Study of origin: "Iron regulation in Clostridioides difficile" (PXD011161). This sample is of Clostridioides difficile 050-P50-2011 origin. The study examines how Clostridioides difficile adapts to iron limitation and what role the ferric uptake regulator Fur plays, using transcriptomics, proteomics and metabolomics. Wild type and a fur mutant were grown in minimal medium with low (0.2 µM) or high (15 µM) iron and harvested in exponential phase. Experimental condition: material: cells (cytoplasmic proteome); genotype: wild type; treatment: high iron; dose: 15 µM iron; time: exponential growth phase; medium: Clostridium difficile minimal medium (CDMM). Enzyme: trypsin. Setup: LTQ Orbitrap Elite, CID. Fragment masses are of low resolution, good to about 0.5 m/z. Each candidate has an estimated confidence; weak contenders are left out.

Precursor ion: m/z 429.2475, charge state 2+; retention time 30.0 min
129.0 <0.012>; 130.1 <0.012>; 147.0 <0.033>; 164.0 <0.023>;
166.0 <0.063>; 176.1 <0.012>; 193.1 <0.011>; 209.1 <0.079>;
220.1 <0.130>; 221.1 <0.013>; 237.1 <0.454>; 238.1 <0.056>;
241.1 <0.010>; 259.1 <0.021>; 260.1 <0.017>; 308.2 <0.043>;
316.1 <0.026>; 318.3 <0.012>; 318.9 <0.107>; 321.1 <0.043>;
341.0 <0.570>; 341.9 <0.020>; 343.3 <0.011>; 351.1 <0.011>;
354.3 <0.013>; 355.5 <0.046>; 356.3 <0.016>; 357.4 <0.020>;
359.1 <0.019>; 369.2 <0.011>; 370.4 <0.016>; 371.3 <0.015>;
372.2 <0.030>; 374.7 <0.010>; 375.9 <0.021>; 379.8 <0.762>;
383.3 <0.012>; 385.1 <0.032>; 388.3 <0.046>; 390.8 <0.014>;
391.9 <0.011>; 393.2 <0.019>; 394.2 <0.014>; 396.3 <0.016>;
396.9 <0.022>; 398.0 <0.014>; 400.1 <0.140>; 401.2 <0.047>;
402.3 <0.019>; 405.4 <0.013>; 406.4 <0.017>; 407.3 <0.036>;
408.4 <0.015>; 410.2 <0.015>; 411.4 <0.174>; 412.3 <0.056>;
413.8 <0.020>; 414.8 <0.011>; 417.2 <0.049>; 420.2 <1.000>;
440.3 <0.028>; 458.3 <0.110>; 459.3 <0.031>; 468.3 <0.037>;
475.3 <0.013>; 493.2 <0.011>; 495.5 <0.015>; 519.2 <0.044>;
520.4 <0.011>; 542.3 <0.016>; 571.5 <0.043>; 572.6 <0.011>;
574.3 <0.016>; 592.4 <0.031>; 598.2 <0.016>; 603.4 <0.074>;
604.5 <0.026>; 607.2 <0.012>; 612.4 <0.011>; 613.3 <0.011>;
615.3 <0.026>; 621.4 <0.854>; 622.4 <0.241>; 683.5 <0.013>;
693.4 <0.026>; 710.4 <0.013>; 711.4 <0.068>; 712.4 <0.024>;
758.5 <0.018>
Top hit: VHYPTLK
Reliability: 98%
Also possible: none close
Modified residues: none; Bond coverage: 4 of 6; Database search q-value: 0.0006; Species: Clostridioides difficile
Fragment annotation: 147.0 (y1 +K); 458.3 (y4 +PTL); 621.4 (y5 +Y); 379.8 (y6^2+ +H); 237.1 (b2 +VH); 400.1 (b3 +Y); 711.4 (b6 +PTL); 440.3 (y4-H2O); 603.4 (y5-H2O); 693.4 (b6-H2O); 209.1 (a2); 372.2 (a3); 420.2 (p-H2O^2+); 401.2 (b3 isotope); 459.3 (y4 isotope); 604.5 (y5-H2O isotope); 622.4 (y5 isotope); 712.4 (b6 isotope)